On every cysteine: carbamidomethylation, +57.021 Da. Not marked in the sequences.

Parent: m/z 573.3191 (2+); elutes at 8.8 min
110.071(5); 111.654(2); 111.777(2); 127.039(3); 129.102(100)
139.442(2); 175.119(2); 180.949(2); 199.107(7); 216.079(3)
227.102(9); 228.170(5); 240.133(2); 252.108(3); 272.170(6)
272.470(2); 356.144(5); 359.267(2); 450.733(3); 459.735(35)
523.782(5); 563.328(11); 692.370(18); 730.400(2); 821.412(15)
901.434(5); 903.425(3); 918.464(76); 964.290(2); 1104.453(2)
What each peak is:
| m/z | ion |
|---|---|
| 175.12 | y1 |
| 272.17 | y2 |
| 563.33 | y4 |
| 692.37 | y5 |
| 821.41 | y6 |
| 918.46 | y7 |
| 459.74 | y7++ |
| 523.78 | y8++ |
| 228.17 | b2 |
| 901.43 | y7-NH3 |
| 450.73 | y7-H2O++ |
| 199.11 | int(PE-CO) |
| 227.10 | int(PE) |
| 356.14 | int(PEE) |
Call: VKPEEYKPR (confident)
Mods: none
Theoretical neutral mass: 1144.6241 Da
Precursor mass error: -0.4 ppm
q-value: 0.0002
Protein: Gelsolin-like protein 1 isoform X1 (LOC116300252, A0A6P8IE70)
Neutral mass: 1144.624 Da

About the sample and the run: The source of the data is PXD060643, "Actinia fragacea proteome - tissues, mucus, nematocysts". Taxonomy: Actinia fragacea. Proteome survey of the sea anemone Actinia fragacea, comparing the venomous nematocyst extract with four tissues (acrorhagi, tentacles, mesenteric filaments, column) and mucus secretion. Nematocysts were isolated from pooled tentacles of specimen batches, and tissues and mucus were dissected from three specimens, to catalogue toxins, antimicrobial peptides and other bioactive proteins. Sample conditions: extract: SDT buffer protein extract, trypsin digest. Proteins were subjected to digestion with trypsin. Analysis was carried out on Q Exactive HF.